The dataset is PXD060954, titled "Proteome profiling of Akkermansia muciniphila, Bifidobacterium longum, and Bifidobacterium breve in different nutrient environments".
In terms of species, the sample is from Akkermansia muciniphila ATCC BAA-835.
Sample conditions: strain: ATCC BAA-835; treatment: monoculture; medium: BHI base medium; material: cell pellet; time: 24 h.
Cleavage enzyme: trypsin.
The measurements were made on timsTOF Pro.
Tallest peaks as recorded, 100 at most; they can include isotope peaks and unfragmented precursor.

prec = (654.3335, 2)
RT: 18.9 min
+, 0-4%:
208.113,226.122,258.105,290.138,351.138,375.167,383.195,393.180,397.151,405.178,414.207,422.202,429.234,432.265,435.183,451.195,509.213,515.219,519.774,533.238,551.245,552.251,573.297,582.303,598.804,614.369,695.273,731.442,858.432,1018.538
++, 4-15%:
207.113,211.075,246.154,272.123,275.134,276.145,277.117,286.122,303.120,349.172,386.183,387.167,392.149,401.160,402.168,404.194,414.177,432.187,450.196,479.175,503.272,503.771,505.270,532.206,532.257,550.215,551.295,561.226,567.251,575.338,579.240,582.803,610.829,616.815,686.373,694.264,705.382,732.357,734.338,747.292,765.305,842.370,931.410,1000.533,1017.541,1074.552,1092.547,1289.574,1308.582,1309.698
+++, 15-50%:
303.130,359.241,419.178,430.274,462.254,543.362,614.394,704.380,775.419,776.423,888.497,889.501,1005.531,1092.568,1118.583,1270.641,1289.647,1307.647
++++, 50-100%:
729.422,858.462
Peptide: GSASFEDALAIAR
Assignment confidence: 0.99
Alternative assignments: none close
Calculated monoisotopic mass: 1306.6517 Da | Mass error: +0.5 ppm | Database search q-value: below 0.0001 | Source protein: TatD-related deoxyribonuclease (Amuc_0822, B2UQC0) | Organism: Akkermansia muciniphila | Order not fixed by the main ion series: G1-S2, A12-R13
Peak identities:
246.15	y2
359.24	y3
430.27	y4
543.36	y5
614.39	y6
729.42	y7
858.46	y8
1005.53	y9
503.27	y9²⁺
1092.57	y10
582.30	y11²⁺
303.13	b4
450.20	b5
579.24	b6
694.26	b7
765.31	b8
1074.55	y10-H2O
573.30	y11-H2O²⁺
616.82	y12-H2O²⁺
432.19	b5-H2O
561.23	b6-H2O
747.29	b8-H2O
931.41	b10-H2O
275.13	a4
422.20	a5
551.25	a6
1307.65	p
277.12	int FE
435.18	int ASFE
479.18	int SFED
503.77	y9²⁺ 13C
582.80	y11²⁺ 13C
695.27	b7 13C
Apparently also in the isolation window: STTELAELIDSK (2+), giving y3 349.17, b4 419.18, y4 462.25, b5 532.26, y5 575.34, y6 704.38, y7 775.42, y8 888.50, y9 1017.54, y10 1118.58